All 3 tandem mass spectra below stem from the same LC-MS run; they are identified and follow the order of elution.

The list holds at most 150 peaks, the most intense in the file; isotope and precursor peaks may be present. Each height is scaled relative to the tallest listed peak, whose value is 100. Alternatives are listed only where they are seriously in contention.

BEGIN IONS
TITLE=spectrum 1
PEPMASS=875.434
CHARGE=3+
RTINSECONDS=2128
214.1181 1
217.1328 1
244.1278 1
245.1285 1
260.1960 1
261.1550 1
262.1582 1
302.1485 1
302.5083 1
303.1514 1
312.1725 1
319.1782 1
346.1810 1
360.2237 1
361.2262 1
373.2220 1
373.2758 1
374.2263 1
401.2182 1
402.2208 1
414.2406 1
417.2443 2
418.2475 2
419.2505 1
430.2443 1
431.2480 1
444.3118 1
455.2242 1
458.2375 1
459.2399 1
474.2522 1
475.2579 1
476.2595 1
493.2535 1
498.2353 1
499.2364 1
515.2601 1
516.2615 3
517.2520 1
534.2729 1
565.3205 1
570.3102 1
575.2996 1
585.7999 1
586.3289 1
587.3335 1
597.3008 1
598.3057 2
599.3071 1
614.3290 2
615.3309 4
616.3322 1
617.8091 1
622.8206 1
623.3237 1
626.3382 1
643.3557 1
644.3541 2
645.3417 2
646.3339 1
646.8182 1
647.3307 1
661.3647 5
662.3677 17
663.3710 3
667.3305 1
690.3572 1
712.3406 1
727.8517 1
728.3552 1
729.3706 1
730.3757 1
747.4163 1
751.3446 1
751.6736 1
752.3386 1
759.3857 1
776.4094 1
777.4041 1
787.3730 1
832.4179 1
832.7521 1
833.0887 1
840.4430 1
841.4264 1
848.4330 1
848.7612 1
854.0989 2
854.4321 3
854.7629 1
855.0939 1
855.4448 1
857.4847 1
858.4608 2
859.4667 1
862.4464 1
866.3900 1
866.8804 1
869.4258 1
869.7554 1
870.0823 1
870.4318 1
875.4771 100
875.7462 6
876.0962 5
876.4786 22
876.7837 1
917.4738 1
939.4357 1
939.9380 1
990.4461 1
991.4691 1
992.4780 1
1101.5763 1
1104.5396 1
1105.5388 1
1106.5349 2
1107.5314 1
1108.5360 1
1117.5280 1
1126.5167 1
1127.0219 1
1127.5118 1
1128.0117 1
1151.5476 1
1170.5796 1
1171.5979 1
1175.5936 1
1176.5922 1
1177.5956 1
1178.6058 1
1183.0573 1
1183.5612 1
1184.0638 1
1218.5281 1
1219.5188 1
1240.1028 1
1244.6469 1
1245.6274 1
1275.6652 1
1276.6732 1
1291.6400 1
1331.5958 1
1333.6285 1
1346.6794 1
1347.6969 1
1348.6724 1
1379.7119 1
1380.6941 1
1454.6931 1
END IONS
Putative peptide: EKRPIVM(ox)NADYGKDEDSSEALLK (prob. 90%)
Mods: oxidation on M7
Monoisotopic mass: 2623.2799 Da
Cleavages seen: 11 of 22
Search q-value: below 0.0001
Residues the ladder does not order: K2-R3, P4-D10, D14-E15, S17-E19, L22-K23
Fragment annotation: [(260.20, "y2"), (373.28, "y3"), (444.31, "y4"), (747.42, "y7"), (862.45, "y8"), (1106.53, "y10"), (617.81, "y11++"), (1291.64, "y12"), (646.33, "y12++"), (1454.69, "y13"), (727.85, "y13++"), (832.42, "y22+++"), (414.24, "b3"), (1170.58, "b10"), (585.80, "b10++"), (1333.63, "b11"), (667.33, "b11++"), (939.44, "b16++"), (1126.52, "b20++"), (1183.06, "b21++"), (643.36, "y6-NH3"), (854.10, "parent-CH4SO+++"), (869.43, "parent-H2O+++"), (728.36, "y13++ isotope"), (854.43, "parent-CH4SO+++ isotope"), (854.76, "parent-CH4SO+++ 2nd isotope"), (855.09, "parent-CH4SO+++ 3rd isotope"), (869.76, "parent-H2O+++ isotope"), (870.08, "parent-H2O+++ 2nd isotope"), (939.94, "b16++ isotope"), (1107.53, "y10 isotope"), (1108.54, "y10 2nd isotope"), (1127.02, "b20++ isotope"), (1183.56, "b21++ isotope"), (1184.06, "b21++ 2nd isotope")]

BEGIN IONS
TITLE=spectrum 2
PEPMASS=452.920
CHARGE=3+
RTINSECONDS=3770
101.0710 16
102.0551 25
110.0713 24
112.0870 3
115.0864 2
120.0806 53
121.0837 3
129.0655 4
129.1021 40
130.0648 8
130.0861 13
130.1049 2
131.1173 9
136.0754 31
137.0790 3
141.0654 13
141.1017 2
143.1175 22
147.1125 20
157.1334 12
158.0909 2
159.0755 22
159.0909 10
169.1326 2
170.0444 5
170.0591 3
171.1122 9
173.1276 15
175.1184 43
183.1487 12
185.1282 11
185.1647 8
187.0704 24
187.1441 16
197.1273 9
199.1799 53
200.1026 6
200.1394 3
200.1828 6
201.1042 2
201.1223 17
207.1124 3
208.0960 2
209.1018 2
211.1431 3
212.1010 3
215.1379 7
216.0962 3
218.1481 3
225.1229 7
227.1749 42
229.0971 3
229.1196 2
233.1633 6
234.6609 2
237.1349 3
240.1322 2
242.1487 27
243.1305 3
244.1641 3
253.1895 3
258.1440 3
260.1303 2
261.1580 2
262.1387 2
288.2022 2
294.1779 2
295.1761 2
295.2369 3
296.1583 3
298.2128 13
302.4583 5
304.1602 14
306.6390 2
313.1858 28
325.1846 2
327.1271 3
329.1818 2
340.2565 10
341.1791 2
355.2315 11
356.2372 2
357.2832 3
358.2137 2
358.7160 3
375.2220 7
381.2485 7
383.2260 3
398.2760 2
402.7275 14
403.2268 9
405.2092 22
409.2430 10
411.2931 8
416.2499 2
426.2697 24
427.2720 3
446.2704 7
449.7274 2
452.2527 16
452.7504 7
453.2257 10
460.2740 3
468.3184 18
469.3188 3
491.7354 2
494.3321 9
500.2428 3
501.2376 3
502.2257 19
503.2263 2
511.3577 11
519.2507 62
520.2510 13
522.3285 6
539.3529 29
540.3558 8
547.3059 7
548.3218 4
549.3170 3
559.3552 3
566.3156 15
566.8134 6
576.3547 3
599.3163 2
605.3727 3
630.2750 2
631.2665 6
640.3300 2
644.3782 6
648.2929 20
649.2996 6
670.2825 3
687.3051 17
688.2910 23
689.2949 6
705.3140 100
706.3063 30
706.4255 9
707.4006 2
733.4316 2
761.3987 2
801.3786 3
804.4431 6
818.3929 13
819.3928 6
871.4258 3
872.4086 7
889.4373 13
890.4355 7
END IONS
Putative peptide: LLLQALGENTER (prob. 99%)
Mods: none
Monoisotopic mass: 1355.7409 Da
Cleavages seen: 10 of 11
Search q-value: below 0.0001
Residues the ladder does not order: none
Fragment annotation: [(175.12, "y1"), (304.16, "y2"), (405.21, "y3"), (519.25, "y4"), (260.13, "y4++"), (648.29, "y5"), (705.31, "y6"), (818.39, "y7"), (889.44, "y8"), (227.17, "b2"), (340.26, "b3"), (468.32, "b4"), (539.35, "b5"), (158.09, "y1-NH3"), (501.24, "y4-H2O"), (502.23, "y4-NH3"), (631.27, "y5-NH3"), (687.31, "y6-H2O"), (688.29, "y6-NH3"), (801.38, "y7-NH3"), (871.43, "y8-H2O"), (872.41, "y8-NH3"), (500.24, "y9-H2O++"), (522.33, "b5-NH3"), (199.18, "a2"), (511.36, "a5"), (242.15, "ALG internal"), (313.19, "LQA internal"), (355.23, "LLQ internal"), (426.27, "LLQA internal"), (101.07, "imm. Q"), (102.06, "imm. E"), (112.09, "imm. R-NH3"), (200.18, "a2 isotope"), (356.24, "LLQ internal isotope"), (427.27, "LLQA internal isotope"), (469.32, "b4 isotope"), (503.23, "y4-NH3 isotope"), (520.25, "y4 isotope"), (540.36, "b5 isotope"), (649.30, "y5 isotope"), (689.29, "y6-NH3 isotope"), (819.39, "y7 isotope"), (890.44, "y8 isotope")]

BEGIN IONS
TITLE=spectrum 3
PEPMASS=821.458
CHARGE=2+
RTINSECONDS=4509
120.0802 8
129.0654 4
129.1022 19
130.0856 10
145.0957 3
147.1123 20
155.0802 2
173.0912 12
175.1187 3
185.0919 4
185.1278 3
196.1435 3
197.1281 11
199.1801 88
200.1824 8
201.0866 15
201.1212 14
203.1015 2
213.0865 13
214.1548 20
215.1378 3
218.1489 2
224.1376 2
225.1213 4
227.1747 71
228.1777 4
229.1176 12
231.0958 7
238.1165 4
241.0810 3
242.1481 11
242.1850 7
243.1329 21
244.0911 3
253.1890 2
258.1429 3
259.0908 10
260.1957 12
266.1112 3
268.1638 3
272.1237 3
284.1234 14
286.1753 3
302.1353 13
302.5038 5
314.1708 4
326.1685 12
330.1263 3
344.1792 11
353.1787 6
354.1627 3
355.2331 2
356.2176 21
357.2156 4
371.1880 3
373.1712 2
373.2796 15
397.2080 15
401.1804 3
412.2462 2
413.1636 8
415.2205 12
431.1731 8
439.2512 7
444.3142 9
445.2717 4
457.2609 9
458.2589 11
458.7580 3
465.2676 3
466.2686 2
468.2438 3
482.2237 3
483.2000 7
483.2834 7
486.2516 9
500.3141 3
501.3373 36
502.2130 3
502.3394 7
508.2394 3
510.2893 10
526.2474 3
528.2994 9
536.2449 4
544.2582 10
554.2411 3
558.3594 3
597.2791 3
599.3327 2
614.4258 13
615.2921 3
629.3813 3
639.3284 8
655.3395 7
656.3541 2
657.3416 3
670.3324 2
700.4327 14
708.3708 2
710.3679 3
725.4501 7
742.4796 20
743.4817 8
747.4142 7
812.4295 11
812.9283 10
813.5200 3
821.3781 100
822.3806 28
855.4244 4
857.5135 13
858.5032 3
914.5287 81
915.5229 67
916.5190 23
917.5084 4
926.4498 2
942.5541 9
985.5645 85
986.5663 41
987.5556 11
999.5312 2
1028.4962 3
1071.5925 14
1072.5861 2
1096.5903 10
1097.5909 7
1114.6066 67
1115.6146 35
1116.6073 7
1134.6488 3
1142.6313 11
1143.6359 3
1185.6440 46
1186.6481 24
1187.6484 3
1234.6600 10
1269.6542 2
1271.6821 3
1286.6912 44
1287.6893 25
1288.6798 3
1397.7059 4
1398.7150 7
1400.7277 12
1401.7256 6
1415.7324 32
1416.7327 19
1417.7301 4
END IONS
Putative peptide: ILETAEAGDQLGALIK (prob. 99%)
Mods: none
Monoisotopic mass: 1640.8985 Da
Cleavages seen: 14 of 15
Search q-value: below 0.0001
Residues the ladder does not order: none
Fragment annotation: [(147.11, "y1"), (260.20, "y2"), (373.28, "y3"), (444.31, "y4"), (501.34, "y5"), (614.43, "y6"), (742.48, "y7"), (857.51, "y8"), (914.53, "y9"), (985.56, "y10"), (1114.61, "y11"), (1185.64, "y12"), (1286.69, "y13"), (1415.73, "y14"), (708.37, "y14++"), (227.17, "b2"), (356.22, "b3"), (457.26, "b4"), (528.30, "b5"), (657.34, "b6"), (129.10, "y1-H2O"), (130.09, "y1-NH3"), (242.19, "y2-H2O"), (725.45, "y7-NH3"), (1096.59, "y11-H2O"), (1269.65, "y13-NH3"), (1398.72, "y14-NH3"), (439.25, "b4-H2O"), (510.29, "b5-H2O"), (639.33, "b6-H2O"), (710.37, "b7-H2O"), (199.18, "a2"), (129.07, "AG internal"), (145.10, "TA-CO internal"), (155.08, "TA-H2O internal"), (173.09, "TA internal"), (185.13, "AL internal"), (201.09, "AE internal"), (203.10, "ET-CO internal"), (213.09, "ET-H2O internal"), (214.15, "QL-CO internal"), (215.14, "LE-CO internal"), (225.12, "LE-H2O internal"), (231.10, "ET internal"), (242.15, "QL internal"), (243.13, "LE internal"), (244.09, "DQ internal"), (272.12, "AEA internal"), (284.12, "ETA-H2O internal"), (302.14, "ETA internal"), (326.17, "LET-H2O internal"), (344.18, "LET internal"), (355.23, "LGAL internal"), (373.17, "TAEA internal"), (415.22, "LETA internal"), (431.17, "ETAE internal"), (200.18, "a2 isotope"), (228.18, "b2 isotope"), (502.34, "y5 isotope"), (743.48, "y7 isotope"), (986.57, "y10 isotope"), (1097.59, "y11-H2O isotope"), (1115.61, "y11 isotope"), (1186.65, "y12 isotope"), (1187.65, "y12 2nd isotope"), (1287.69, "y13 isotope"), (1416.73, "y14 isotope"), (1417.73, "y14 2nd isotope")]

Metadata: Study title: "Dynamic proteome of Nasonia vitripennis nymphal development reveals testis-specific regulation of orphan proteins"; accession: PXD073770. Species: Nasonia vitripennis. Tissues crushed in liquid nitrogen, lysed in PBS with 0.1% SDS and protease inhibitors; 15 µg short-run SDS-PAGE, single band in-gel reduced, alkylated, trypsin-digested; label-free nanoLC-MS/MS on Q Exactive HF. The digestion used trypsin. Instrument = Q Exactive HF.